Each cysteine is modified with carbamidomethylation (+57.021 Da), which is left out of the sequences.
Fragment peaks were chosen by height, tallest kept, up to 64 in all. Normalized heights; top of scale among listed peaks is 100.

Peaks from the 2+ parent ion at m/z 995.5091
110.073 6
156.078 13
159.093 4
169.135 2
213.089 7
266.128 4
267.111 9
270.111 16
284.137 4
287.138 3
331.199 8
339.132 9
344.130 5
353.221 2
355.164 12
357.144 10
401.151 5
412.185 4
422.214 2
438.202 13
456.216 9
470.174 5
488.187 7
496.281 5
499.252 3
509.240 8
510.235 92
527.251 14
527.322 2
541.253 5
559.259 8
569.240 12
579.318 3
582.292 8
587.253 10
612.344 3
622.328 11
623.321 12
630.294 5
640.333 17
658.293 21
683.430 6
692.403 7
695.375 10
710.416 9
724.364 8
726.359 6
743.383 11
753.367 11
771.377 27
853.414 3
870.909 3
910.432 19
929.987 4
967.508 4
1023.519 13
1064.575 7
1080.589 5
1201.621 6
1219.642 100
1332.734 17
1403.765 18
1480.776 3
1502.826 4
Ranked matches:
* MPDGSVALPVLGETLPEQH (0.99)
Monoisotopic mass: 1988.9877 Da
Error: +8.0 ppm
Cleavages seen: 15 of 18
Protein match: tRNA wybutosine-synthesizing protein 2 homolog (TRMT12, Q53H54)
Residues: 52-70
Organism: Homo sapiens
Peaks accounted for:
110.073 immonium H
156.078 y1
213.089 PD internal
266.128 y2-18
267.111 y2-17
270.111 PDG internal
284.137 y2
344.130 b3
355.164 PEQ internal
357.144 PDGS internal
401.151 b4
456.216 PDGSV internal
470.174 b5-18
488.187 b5
496.281 PVLGE internal
510.235 y4
527.251 PDGSVA internal
559.259 a6
569.240 b6-18
587.253 b6
623.321 y5
630.294 a7
658.293 b7
724.364 y6
743.383 a8
753.367 b8-18
771.377 b8
853.414 y7
910.432 y8
929.987 y18^2+
967.508 b10
1023.519 y9
1080.589 b11
1201.621 y11-18
1219.642 y11
1332.734 y12
1403.765 y13
1480.776 b15
1502.826 y14

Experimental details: Sample origin: Homo sapiens. Fragmentation mode: HCD.